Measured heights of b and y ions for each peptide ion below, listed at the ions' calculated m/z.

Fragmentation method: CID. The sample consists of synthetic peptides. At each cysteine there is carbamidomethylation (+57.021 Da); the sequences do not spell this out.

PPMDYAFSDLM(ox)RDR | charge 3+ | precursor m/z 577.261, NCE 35
[175.119,77] y1
[353.687,384] y5^2
[441.180,192] b4
[528.251,38] y8^2
[563.769,77] y9^2
[645.301,231] y10^2
[675.281,38] b6
[702.814,269] y11^2
[768.334,269] y12^2
[778.331,346] b13^2
[816.861,999] y13^2
[1024.408,231] b9

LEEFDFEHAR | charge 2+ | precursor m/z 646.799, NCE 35
[243.134,342] b2
[246.156,105] y2
[330.167,79] y5^2
[372.177,223] b3
[383.215,368] y3
[387.680,39] y6^2
[461.214,171] y7^2
[512.258,500] y4
[519.245,79] b4
[524.225,13] b8^2
[525.736,933] y8^2
[559.743,13] b9^2
[590.257,355] y9^2
[634.272,158] b5
[659.326,631] y5
[774.353,868] y6
[781.340,66] b6
[910.383,79] b7
[921.421,986] y7
[1047.442,171] b8
[1050.464,999] y8
[1118.479,145] b9
[1179.506,53] y9

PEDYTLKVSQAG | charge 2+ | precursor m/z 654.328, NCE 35
[227.103,220] b2
[275.135,68] y3
[342.130,626] b3
[362.167,119] y4
[402.235,17] y8^2
[424.213,34] b7^2
[461.235,169] y5
[473.748,34] b8^2
[505.193,440] b4
[517.264,169] b9^2
[541.280,102] y10^2
[581.293,508] b10^2
[589.330,982] y6
[605.801,152] y11^2
[606.241,339] b5
[616.812,762] b11^2
[702.414,745] y7
[719.325,999] b6
[803.462,898] y8
[847.420,423] b7
[946.488,694] b8
[966.525,457] y9
[1033.520,288] b9
[1081.552,914] y10
[1161.579,119] b10
[1210.595,135] y11

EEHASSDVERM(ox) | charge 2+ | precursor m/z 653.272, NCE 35
[322.154,62] y2
[378.643,187] b7^2
[396.151,125] b3
[451.197,62] y3
[467.188,125] b4
[492.699,94] b9^2
[524.230,999] y9^2
[550.265,219] y4
[554.221,62] b5
[570.749,156] b10^2
[588.751,219] y10^2
[641.253,250] b6
[665.292,94] y5
[752.324,219] y6
[756.279,94] b7
[839.356,593] y7
[910.393,437] y8

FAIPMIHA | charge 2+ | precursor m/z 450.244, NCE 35
[219.113,310] b2
[284.649,20] y5^2
[332.197,320] b3
[341.191,170] y6^2
[405.720,10] b7^2
[429.250,10] b4
[568.291,999] y5
[681.375,190] y6
[752.412,10] y7

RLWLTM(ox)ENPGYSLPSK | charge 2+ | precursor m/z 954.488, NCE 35
[331.198,282] y3
[424.729,11] y8^2
[444.282,76] y4
[456.272,33] b3
[530.766,22] b8^2
[531.314,119] y5
[569.356,76] b4
[607.803,43] b10^2
[670.404,65] b5
[689.335,54] b11^2
[694.377,54] y6
[726.856,22] y13^2
[732.851,54] b12^2
[751.398,33] y7
[789.393,65] b13^2
[817.439,33] b6
[819.895,22] y14^2
[837.919,43] b14^2
[848.451,337] y8
[876.437,22] y15^2
[881.435,65] b15^2
[946.482,315] b7
[962.494,54] y9
[1060.524,413] b8
[1091.537,54] y10
[1157.577,33] b9
[1214.599,109] b10
[1238.572,33] y11
[1339.620,33] y12
[1377.662,185] b11
[1464.694,163] b12
[1577.778,999] b13
[1751.867,11] y15
[1761.863,54] b15

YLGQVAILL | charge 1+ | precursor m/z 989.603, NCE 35
[334.176,10] b3
[462.235,30] b4
[528.376,10] y5
[561.303,110] b5
[632.340,160] b6
[713.456,10] y7
[745.424,699] b7
[858.508,999] b8

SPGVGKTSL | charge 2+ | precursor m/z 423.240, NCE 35
[132.102,20] y1
[185.092,180] b2
[219.134,30] y2
[224.642,50] y4^2
[242.114,150] b3
[302.687,10] y6^2
[314.177,40] b7^2
[320.182,20] y3
[331.198,40] y7^2
[341.182,360] b4
[357.693,60] b8^2
[379.724,759] y8^2
[398.203,10] b5
[448.277,30] y4
[505.298,999] y5
[526.298,30] b6
[604.366,110] y6
[627.346,30] b7
[661.388,519] y7
[714.378,70] b8

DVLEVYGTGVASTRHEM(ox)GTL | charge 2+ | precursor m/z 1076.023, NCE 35
[457.229,285] b4
[556.298,238] b5
[703.308,143] y6
[716.846,95] y14^2
[719.361,143] b6
[776.383,95] b7
[798.378,285] y15^2
[847.912,380] y16^2
[857.923,285] b16^2
[859.409,333] y7
[877.430,95] b8
[912.433,238] y17^2
[931.441,285] b17^2
[934.452,143] b9
[959.952,190] b18^2
[960.457,428] y8
[968.975,238] y18^2
[1010.476,666] b19^2
[1018.510,666] y19^2
[1033.520,143] b10
[1047.489,904] y9
[1104.557,95] b11
[1118.526,904] y10
[1217.594,190] y11
[1274.616,666] y12
[1375.663,285] y13
[1432.685,999] y14
[1448.738,333] b14
[1585.797,238] b15
[1595.748,666] y15
[1694.817,95] y16
[1714.839,143] b16

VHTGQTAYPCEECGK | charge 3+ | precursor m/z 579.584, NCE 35
[348.177,60] b7^2
[364.165,10] y3
[429.709,290] b8^2
[440.170,999] y7^2
[478.235,10] b9^2
[521.702,190] y8^2
[557.221,20] y9^2
[558.251,20] b10^2
[622.250,40] y5
[624.310,10] b6
[687.293,20] b12^2
[695.347,240] b7
[767.308,20] b13^2
[782.281,20] y6
[858.410,400] b8
[879.333,609] y7
[1042.397,80] y8

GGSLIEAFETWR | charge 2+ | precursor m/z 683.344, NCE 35
[315.166,110] b4
[361.198,280] y2
[428.250,250] b5
[462.246,380] y3
[526.264,20] y8^2
[557.293,170] b6
[582.806,50] y9^2
[591.289,480] y4
[626.322,40] y10^2
[628.330,360] b7
[654.833,60] y11^2
[738.357,669] y5
[775.398,240] b8
[809.394,559] y6
[904.441,220] b9
[938.437,999] y7
[1005.489,240] b10
[1051.521,310] y8
[1164.605,10] y9
[1191.568,80] b11

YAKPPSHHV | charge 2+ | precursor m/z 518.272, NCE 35
[235.108,30] b2
[255.145,80] y2
[337.174,40] y6^2
[363.203,90] b3
[392.204,40] y3
[401.222,290] y7^2
[436.741,30] y8^2
[460.255,320] b4
[479.236,10] y4
[576.289,50] y5
[673.342,999] y6
[781.399,100] b7
[801.437,50] y7

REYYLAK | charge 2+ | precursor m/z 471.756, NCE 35
[147.113,130] y1
[218.150,160] y2
[286.151,20] b2
[331.234,40] y3
[363.184,10] b5^2
[449.214,40] b3
[494.297,20] y4
[612.278,270] b4
[657.361,40] y5
[725.362,719] b5
[786.403,30] y6
[796.399,999] b6

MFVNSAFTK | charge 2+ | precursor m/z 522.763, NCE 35
[248.160,30] y2
[279.116,370] b2
[378.185,120] b3
[383.708,20] y7^2
[395.229,50] y3
[457.243,50] y8^2
[466.266,60] y4
[492.228,40] b4
[553.298,80] y5
[579.260,10] b5
[650.297,30] b6
[667.341,390] y6
[766.409,999] y7
[797.365,20] b7
[898.413,20] b8
[913.478,220] y8